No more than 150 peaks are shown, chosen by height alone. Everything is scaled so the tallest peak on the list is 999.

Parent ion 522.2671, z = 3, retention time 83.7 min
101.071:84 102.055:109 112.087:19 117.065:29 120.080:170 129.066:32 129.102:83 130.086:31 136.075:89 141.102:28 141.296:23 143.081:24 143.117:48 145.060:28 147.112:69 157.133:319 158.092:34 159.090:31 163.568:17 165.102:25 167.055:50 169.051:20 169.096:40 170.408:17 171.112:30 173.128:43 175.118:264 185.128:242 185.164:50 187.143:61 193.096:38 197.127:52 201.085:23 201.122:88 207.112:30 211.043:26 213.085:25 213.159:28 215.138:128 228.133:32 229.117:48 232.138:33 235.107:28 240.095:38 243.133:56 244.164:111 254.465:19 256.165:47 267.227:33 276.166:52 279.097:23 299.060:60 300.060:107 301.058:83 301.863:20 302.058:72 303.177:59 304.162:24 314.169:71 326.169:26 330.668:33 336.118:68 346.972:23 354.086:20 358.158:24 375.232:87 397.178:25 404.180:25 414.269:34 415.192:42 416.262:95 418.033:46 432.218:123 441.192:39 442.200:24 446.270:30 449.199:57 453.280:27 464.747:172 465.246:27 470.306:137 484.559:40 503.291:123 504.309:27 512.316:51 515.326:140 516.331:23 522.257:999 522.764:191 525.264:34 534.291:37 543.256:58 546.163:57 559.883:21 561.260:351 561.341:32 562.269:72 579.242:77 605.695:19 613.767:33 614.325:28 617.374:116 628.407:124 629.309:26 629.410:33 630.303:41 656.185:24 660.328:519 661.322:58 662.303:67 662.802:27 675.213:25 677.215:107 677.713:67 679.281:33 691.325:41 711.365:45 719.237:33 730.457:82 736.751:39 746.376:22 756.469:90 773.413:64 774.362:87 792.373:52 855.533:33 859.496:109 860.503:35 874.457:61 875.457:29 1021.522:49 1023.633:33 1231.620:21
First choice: LGYDLETIVEQER
Match confidence: 0.99
Lower-ranked matches: n/a
Theoretical neutral mass: 1563.7781 Da | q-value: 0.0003 | From protein: Alpha-1,4 glucan phosphorylase (AXG93_1335s1250, A0A176W7D3) | Location: 126-138 | Species: Marchantia polymorpha | Residues whose order the peaks leave open: L1-G2, L5-E6
Peak assignments: y1+ = 175.12; y2+ = 304.16; y3+ = 432.22; y4+ = 561.26; y5+ = 660.33; y5++ = 330.67; y6+ = 773.41; y7+ = 874.46; y10+ = 1231.62; b2+ = 171.11; b4+ = 449.20; b6+ = 691.33; b7+ = 792.37; y1-NH3+ = 158.09; y3-NH3+ = 415.19; b7-H2O+ = 774.36; a2+ = 143.12; int(GYD) = 336.12; int(DLE) = 358.16; imm(Q) = 101.07; imm(E) = 102.06; imm(R-NH3) = 112.09; imm(Y) = 136.08; y7+ M+1 = 875.46

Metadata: The sample was prepared from Marchantia polymorpha. The study compares Marchantia polymorpha knock-down mutants of the FERONIA homolog (Mpfer-1) and the MARIS homolog (Mpmri-1) with wild-type Tak-1 and Tak-2 by transcriptomics and proteomics. It asks how these cell wall integrity components regulate defense and abscisic acid responses. Thalli with rhizoids ground, urea/DTT extraction, chloroform-methanol precipitation, trypsin digest; pooled library SCX StageTip fractionation; EASY-nLC 1200 C18 nanoLC, Q Exactive Plus, data-dependent Top15 HCD. The sample: run type: fraction series; material: thallus with rhizoids; pooled conditions: Tak-1, Tak-2, Mpfer-1, Mpmri-1; extract: strong cation exchange fractionation; fraction: SCX fraction 6. Cleavage enzyme: trypsin. Acquired on Q Exactive Plus with HCD.